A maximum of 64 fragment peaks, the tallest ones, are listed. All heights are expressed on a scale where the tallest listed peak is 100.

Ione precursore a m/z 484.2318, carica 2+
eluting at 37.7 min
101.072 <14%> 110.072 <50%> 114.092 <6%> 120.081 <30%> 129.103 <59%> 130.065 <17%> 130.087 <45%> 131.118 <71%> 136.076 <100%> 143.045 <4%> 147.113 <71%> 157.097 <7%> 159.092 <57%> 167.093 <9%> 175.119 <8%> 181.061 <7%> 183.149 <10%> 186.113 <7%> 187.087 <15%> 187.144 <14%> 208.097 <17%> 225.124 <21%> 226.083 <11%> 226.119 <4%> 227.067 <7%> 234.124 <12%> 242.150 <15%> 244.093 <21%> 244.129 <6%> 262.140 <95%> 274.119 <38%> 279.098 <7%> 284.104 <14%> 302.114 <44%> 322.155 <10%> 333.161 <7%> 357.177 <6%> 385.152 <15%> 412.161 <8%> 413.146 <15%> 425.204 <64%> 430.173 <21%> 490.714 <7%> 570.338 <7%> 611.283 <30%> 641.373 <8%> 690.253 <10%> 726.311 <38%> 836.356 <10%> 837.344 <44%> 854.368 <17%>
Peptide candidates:
#1 IQDWYDK | 0.99
Calculated mass: 966.4447 Da
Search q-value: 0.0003
Protein match: Keratin, type I cytoskeletal 9 (KRT9, P35527)
Location: 185-191
Organism: Homo sapiens
Order taken from the database: none
Fragment assignments: y1 147.11 | y2 262.14 | y3 425.20 | y4 611.28 | y5 726.31 | y6 854.37 | b2 242.15 | b3 357.18 | y1-H2O 129.10 | y1-NH3 130.09 | y2-H2O 244.13 | y6-H2O 836.36 | y6-NH3 837.34 | b2-NH3 225.12 | internal QD 244.09 | internal DW-CO 274.12 | internal YD 279.10 | internal DW 302.11 | internal QDW 430.17 | immonium Q 101.07 | immonium Y 136.08 | immonium W 159.09

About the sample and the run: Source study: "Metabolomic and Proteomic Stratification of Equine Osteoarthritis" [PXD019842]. The specimen is from Equus caballus. Sample details: material: synovial fluid; extract: ProteoMiner depleted. The proteins underwent trypsin digestion. Data acquired on Q Exactive.